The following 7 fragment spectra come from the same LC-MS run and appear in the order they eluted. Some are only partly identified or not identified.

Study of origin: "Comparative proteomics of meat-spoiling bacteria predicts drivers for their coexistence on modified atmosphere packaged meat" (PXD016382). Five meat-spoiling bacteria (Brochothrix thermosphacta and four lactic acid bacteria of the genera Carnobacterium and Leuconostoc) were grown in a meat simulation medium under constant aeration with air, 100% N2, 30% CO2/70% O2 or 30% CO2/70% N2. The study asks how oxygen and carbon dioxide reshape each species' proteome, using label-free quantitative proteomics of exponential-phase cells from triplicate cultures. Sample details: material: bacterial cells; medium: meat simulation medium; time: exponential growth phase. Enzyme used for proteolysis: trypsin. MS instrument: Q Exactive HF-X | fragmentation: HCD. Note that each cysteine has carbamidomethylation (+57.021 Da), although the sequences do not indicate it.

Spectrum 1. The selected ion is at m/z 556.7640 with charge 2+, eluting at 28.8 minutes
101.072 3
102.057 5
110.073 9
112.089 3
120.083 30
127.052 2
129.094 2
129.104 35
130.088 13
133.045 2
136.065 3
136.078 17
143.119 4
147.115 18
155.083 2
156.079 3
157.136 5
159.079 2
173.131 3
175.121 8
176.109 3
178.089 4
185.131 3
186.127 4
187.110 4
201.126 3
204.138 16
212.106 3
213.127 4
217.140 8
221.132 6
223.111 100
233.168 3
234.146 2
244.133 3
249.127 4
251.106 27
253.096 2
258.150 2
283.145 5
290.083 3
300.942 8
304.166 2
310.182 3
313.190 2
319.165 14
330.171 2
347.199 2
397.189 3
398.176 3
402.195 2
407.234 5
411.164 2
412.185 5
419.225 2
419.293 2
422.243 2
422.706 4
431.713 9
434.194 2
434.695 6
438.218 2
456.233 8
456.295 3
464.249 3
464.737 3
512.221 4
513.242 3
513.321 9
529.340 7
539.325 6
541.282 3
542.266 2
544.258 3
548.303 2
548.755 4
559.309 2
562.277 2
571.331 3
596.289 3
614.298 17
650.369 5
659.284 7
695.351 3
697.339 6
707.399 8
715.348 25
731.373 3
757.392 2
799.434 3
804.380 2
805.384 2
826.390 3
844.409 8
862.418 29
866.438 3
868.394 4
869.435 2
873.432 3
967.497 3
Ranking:
1. SYFTGTHN[Deamidated]GK	99%
Calculated mass: 1111.4934 Da
Bond coverage: 7 of 9
Species: Brochothrix thermosphacta
Residues whose order the peaks leave open: G5-H7
Interpreted peaks:
- a2, 223.111
- y1-H2O, 129.104
- F immonium, 120.083
- y8, 862.418
- b2, 251.106
- y7, 715.348
- y1, 147.115
- y6, 614.298
- Y immonium, 136.078
- y2, 204.138
- y3, 319.165
- y1-NH3, 130.088
- H immonium, 110.073
- y8++, 431.713
- y8-H2O, 844.409
- internal FT-CO, 221.132
- y7-H2O, 697.339
- internal FT, 249.127
- y2-H2O, 186.127
- y8-H2O++, 422.706
- y2-NH3, 187.110
- y6-H2O, 596.289
- b3, 398.176
- internal TGTH, 397.189
- y9++, 513.242
- y4-H2O, 438.218
- internal TG, 159.079
- internal HN[Deamidated], 253.096

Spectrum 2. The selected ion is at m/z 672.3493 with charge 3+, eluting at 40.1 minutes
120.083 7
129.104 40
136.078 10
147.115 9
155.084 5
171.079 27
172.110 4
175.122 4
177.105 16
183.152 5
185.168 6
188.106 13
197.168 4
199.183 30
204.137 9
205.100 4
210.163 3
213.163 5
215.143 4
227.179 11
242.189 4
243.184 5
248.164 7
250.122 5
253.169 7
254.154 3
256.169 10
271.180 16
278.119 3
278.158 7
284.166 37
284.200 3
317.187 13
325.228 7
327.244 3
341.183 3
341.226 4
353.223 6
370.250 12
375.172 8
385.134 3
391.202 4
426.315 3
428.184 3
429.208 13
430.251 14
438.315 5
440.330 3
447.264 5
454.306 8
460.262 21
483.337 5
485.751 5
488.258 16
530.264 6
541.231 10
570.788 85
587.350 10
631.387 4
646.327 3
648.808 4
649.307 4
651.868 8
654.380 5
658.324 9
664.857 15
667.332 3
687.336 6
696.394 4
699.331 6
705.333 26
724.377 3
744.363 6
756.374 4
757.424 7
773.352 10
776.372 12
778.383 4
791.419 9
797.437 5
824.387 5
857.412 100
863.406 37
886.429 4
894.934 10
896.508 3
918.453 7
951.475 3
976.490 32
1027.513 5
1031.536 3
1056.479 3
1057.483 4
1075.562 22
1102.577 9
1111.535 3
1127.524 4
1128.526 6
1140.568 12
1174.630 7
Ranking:
1. IISCHIGN[Deamidated]GASICAIKDGK	75%
2. anything else	25%
Interpreted peaks:
- y1-H2O, 129.104
- a2, 199.183
- b15-NH3++, 776.372
- b2, 227.179
- y17++, 894.934
- y1, 147.115
- y7, 791.419
- y11-NH3, 1102.577
- y2, 204.137
- y4, 447.264
- y6, 631.387
- y17-NH3++, 886.429
- b11, 1111.535
- y18++, 951.475
- y13++, 646.327

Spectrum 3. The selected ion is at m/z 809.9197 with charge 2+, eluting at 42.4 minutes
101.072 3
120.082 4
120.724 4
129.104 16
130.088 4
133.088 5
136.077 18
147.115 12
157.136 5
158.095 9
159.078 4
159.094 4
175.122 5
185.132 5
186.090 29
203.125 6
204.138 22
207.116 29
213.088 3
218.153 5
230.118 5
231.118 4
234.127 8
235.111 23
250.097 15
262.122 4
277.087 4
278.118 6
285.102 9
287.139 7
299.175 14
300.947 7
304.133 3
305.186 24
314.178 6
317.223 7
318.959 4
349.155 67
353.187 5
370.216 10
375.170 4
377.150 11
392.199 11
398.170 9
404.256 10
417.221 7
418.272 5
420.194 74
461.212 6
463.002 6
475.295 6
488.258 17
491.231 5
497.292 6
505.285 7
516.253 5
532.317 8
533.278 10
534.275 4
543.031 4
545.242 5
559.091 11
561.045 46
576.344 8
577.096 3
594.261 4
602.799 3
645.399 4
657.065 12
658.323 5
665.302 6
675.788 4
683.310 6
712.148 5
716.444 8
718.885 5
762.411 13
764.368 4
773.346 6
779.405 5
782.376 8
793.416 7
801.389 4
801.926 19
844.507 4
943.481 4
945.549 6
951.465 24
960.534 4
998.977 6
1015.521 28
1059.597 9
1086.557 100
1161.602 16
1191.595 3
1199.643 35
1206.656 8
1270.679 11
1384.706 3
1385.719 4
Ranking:
1. AYNAIAN[Ammonia-loss]GVGETAVSAK	70%
2. anything else	30%
Interpreted peaks:
- y12, 1086.557
- b4, 420.194
- b3, 349.155
- y13, 1199.643
- a2, 207.116
- internal NA, 186.090
- y11, 1015.521
- y3, 305.186
- b2, 235.111
- Y immonium, 136.077
- y1-H2O, 129.104
- internal NAI, 299.175
- y8, 762.411
- y1, 147.115
- a4, 392.199
- y14, 1270.679
- y4, 404.256
- b5, 533.278
- internal NAIA, 370.216
- internal NA-CO, 158.095
- y6, 576.344
- a5, 505.285
- y5, 475.295
- internal YN, 278.118
- internal AI, 185.132
- internal AI-CO, 157.136
- b5-NH3, 516.253
- internal AIAN[Ammonia-loss], 353.187
- y2, 218.153
- y1-NH3, 130.088
- internal SA, 159.078

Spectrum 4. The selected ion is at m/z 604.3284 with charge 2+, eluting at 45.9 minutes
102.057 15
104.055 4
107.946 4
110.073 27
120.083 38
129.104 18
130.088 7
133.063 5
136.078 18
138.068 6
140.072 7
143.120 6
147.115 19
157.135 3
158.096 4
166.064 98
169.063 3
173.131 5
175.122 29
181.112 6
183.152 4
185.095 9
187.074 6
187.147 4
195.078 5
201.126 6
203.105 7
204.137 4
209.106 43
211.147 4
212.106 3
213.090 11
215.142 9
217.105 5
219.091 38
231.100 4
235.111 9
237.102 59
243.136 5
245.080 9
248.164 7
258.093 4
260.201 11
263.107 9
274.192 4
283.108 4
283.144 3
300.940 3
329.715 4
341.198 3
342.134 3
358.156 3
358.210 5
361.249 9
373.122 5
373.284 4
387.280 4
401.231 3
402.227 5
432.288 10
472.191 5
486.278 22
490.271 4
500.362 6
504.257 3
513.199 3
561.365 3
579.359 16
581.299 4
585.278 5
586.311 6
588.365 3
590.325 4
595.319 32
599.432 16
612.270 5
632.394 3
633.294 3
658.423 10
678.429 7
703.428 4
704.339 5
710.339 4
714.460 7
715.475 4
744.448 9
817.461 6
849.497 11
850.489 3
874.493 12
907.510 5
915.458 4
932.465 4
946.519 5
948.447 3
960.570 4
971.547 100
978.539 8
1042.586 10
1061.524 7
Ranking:
1. QTEGNVFATLK	99%
Calculated mass: 1206.6245 Da
Bond coverage: 8 of 10
Residues whose order the peaks leave open: Q1-T2, G4-N5
Interpreted peaks:
- F immonium, 120.083
- precursor-H2O++, 595.319
- y1, 147.115
- y1-H2O, 129.104
- y5, 579.359
- E immonium, 102.057
- b2-NH3, 213.090
- y2, 260.201
- y8, 849.497
- y4, 432.288
- y3, 361.249
- y9, 978.539
- y6, 678.429
- y1-NH3, 130.088
- b6-NH3, 612.270
- b3-NH3, 342.134
- b2-H2O, 212.106
- b9, 948.447
- b5-NH3, 513.199

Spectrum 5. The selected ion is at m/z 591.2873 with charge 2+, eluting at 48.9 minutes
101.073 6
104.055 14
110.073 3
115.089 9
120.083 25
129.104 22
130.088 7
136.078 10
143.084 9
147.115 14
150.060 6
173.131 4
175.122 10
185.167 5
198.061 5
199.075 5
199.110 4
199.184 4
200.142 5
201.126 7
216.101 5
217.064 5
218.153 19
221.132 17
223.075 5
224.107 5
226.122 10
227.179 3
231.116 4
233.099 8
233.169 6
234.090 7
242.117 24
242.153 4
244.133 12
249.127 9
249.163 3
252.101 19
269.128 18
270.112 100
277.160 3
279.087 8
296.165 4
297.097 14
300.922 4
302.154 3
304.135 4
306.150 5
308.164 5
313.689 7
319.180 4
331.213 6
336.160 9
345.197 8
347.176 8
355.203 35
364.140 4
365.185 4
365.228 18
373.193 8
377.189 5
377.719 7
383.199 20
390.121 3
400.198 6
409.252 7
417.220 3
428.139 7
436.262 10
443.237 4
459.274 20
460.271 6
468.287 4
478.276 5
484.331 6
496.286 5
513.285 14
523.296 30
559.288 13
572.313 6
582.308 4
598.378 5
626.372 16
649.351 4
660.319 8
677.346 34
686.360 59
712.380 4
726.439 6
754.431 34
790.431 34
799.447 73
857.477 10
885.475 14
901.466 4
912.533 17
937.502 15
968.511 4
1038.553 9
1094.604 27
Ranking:
1. RNEILQMM[Oxidation]M	75%
2. anything else	25%
Interpreted peaks:
- b6, 754.431
- b5, 626.372
- M immonium, 104.055
- y2, 297.097
- b4, 513.285
- b7, 885.475
- precursor-CH4SO++, 559.288
- a7, 857.477
- y2-H2O, 279.087
- y2-CH4SO, 233.099
- b6++, 377.719
- y3, 428.139
- b5++, 313.689
- b3, 400.198
- Q immonium, 101.073
- y1, 150.060
- a6, 726.439
- a5, 598.378
- b8-CH4SO, 968.511
- b7++, 443.237
- y3-CH4SO, 364.140

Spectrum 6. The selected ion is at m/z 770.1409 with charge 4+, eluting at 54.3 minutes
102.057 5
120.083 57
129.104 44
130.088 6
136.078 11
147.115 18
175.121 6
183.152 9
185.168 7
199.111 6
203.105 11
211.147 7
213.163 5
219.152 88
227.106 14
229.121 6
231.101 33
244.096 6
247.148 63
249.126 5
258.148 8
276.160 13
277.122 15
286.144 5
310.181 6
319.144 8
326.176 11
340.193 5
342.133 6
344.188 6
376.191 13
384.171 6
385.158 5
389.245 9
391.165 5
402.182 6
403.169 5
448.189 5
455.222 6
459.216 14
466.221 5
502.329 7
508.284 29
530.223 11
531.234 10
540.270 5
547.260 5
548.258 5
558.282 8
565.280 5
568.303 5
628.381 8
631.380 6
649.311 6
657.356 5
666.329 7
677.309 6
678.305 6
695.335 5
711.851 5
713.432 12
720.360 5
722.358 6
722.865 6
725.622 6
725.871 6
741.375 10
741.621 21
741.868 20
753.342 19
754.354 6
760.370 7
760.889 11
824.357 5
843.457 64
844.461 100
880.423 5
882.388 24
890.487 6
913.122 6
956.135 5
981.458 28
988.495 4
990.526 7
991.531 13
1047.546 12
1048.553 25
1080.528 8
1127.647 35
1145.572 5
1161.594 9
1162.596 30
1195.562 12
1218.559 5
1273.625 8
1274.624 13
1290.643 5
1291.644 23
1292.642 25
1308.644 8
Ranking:
1. LPEVFANM[Oxidation]KEDDLLIITADHGNDPTYK via the M+2 peak	50%
2. LPEVFAN[Deamidated]M[Oxidation]KEDDLLIITADHGNDPTYK via the M+1 peak	40%
Either deamidation, or the instrument picked a heavier isotope.
Species: Brochothrix thermosphacta
Interpreted peaks (best match):
- F immonium, 120.083
- y1-H2O, 129.104
- y4, 508.284
- b11 13C2, 1292.642
- b11 13C, 1291.644
- y1, 147.115
- Y immonium, 136.078
- a2, 183.152
- b21-NH3++, 1161.594
- y12++, 666.329
- b2, 211.147
- y1-NH3, 130.088
- y2, 310.181
- y13++, 722.865
- b3, 340.193
- b11, 1290.643
- E immonium, 102.057
- y8++, 466.221
- y11, 1218.559

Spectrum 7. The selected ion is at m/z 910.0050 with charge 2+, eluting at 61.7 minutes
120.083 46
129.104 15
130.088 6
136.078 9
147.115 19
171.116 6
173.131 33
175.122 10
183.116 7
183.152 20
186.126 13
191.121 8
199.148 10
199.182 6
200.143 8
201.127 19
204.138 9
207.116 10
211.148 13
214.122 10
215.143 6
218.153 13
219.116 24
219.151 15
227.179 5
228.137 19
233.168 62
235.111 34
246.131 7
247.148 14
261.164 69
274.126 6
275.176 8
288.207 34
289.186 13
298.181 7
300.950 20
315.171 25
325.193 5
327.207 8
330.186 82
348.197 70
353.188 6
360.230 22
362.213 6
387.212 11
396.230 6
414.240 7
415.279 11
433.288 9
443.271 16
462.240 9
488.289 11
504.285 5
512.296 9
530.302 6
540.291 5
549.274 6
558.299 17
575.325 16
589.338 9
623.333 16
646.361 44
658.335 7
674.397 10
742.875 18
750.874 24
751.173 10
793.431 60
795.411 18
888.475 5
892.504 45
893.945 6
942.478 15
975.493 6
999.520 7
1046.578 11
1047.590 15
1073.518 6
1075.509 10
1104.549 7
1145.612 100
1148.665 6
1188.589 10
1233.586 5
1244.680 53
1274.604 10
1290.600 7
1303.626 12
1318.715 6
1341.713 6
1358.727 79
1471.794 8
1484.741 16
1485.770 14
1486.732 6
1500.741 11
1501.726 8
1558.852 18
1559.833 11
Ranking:
1. LFSINVN[Ammonia-loss]GVVFGTQAAAK	70%
2. anything else	30%
Interpreted peaks:
- y12, 1145.612
- b3-H2O, 330.186
- y14, 1358.727
- b3, 348.197
- b2, 261.164
- a2, 233.168
- y8, 793.431
- y13, 1244.680
- F immonium, 120.083
- y9, 892.504
- y7, 646.361
- internal FS, 235.111
- internal SIN, 315.171
- y4, 360.230
- internal IN, 228.137
- y1, 147.115
- y2-NH3, 201.127
- y16, 1558.852
- b5-NH3, 558.299
- b5, 575.325
- b4-H2O, 443.271
- internal VF-CO, 219.151
- y1-H2O, 129.104
- internal VF, 247.148
- internal NV-CO, 186.126
- y2, 218.153
- y5, 488.289
- internal VV, 199.148
- internal NV, 214.122
- b6, 674.397
- internal FS-CO, 207.116
- y6, 589.338
- internal FSIN, 462.240
- internal INV, 327.207
- y2-H2O, 200.143
- internal SINV, 414.240
- y1-NH3, 130.088
- internal VN[Ammonia-loss]GV, 353.188